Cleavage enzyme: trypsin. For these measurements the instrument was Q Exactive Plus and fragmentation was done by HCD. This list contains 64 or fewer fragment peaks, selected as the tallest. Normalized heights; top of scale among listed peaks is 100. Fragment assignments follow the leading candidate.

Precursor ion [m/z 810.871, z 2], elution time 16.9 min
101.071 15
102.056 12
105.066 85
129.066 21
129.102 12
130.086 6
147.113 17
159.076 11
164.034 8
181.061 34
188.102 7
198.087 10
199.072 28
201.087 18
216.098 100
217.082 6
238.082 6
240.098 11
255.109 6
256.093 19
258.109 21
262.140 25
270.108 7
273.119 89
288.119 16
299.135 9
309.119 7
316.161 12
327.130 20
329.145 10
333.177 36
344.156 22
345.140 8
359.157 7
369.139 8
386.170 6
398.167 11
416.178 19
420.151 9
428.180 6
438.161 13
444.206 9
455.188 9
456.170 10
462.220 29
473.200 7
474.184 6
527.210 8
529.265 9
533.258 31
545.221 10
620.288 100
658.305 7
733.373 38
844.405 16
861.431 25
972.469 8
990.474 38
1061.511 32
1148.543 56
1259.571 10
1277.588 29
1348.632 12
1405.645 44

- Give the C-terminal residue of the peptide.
  It is lysine (K).

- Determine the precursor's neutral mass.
  Taking the proton mass 1.00728 off the m/z and then multiplying by 2 gives 1619.727 Da.

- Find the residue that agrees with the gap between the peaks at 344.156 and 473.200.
  The distance between the peaks is 129.044, which fits the residue mass of glutamate (E), 129.043.

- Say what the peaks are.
  - 147.113: y1+
- 262.140: y2+
- 333.177: y3+
- 462.220: y4+
- 533.258: y5+
- 620.288: y6+
- 733.373: y7+
- 861.431: y8+
- 990.474: y9+
- 1061.511: y10+
- 1148.543: y11+
- 1277.588: y12+
- 1348.632: y13+
- 1405.645: y14+
- 216.098: b2+
- 273.119: b3+
- 344.156: b4+
- 473.200: b5+
- 129.102: y1-H2O+
- 130.086: y1-NH3+
- 444.206: y4-H2O+
- 844.405: y8-NH3+
- 972.469: y9-H2O+
- 1259.571: y12-H2O+
- 198.087: b2-H2O+
- 199.072: b2-NH3+
- 255.109: b3-H2O+
- 256.093: b3-NH3+
- 327.130: b4-NH3+
- 455.188: b5-H2O+
- 456.170: b5-NH3+
- 188.102: a2+
- 316.161: a4+
- 129.066: internal GA
- 159.076: internal SA
- 201.087: internal AE
- 217.082: internal ES
- 240.098: internal EQ-H2O
- 258.109: internal EQ
- 270.108: internal AES-H2O
- 288.119: internal AES
- 329.145: internal AEQ
- 345.140: internal GAES
- 359.157: internal AESA
- 386.170: internal QGAE
- 416.178: internal SAEQ
- 101.071: Q immonium
- 102.056: E immonium

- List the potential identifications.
  SQGAESAEQISAEADK
Match confidence: very strong, 99%
Other contenders: n/a

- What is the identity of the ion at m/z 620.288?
  The signal at m/z 620.288 is annotated y6+: the last 6 residues (SAEADK), charge 1+.

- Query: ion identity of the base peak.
  The ion observed at m/z 216.098 is b2+. It represents the first 2 residues (SQ), charge 1+.